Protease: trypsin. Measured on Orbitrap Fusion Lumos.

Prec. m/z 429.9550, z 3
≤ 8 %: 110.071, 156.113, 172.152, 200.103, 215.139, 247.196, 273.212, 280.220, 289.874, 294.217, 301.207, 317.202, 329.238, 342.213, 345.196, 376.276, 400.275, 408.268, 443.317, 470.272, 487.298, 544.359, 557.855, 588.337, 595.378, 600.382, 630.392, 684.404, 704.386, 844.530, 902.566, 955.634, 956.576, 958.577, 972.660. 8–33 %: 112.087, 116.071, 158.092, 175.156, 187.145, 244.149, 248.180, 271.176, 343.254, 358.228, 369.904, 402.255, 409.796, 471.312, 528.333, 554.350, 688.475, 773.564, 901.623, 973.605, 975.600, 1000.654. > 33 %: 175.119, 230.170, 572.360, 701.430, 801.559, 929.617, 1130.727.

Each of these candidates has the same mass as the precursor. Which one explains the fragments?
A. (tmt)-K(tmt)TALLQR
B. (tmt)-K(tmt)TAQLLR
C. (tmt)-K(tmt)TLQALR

Option C. How many b and y ions match? 5 for A, 6 for B and 9 for C.

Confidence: near certain
Ions assigned:
ion	m/z
imm. R-NH3	112.087
y(1)-NH3+	158.092
y(1)+	175.119
intact tag	230.170
y(2)-NH3+	271.176
b(1)++	294.217
y(3)-NH3+	342.213
y(4)-NH3+	470.272
y(4)+	487.298
y(5)+	600.382
y(6)-NH3+	684.404
b(2)+	688.475
y(6)+	701.430
a(3)+	773.564
b(3)+	801.559
a(4)+	901.623
b(4)+	929.617
a(5)+	972.660
b(5)+	1000.654